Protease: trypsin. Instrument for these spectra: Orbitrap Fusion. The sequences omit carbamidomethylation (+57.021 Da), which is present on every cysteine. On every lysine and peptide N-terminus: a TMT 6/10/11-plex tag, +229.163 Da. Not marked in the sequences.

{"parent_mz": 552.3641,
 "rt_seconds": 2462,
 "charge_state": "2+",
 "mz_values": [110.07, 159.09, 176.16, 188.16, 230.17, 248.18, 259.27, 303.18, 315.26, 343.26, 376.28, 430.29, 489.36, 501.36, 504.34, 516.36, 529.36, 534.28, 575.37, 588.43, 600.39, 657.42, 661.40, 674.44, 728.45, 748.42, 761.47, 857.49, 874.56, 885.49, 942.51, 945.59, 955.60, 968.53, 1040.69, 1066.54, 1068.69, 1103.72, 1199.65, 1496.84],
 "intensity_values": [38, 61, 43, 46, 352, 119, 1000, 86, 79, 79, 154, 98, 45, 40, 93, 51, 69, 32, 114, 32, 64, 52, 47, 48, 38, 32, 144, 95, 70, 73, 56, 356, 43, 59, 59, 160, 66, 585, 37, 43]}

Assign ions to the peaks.
cleaved tag = 230.17 | a(1) = 315.26 | b(1) = 343.26 | y(1) = 376.28 | b(2) = 430.29 | a(3) = 501.36 | y(3) = 504.34 | b(3) = 529.36 | y(4) = 575.37 | b(4) = 600.39 | b(5) = 657.42 | y(5) = 674.44 | b(6) = 728.45 | y(6) = 761.47 | precursor = 1103.72

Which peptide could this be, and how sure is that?
LSVAGAK
Certainty: 99%
Close rivals: none in contention

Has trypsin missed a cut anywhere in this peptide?
None present.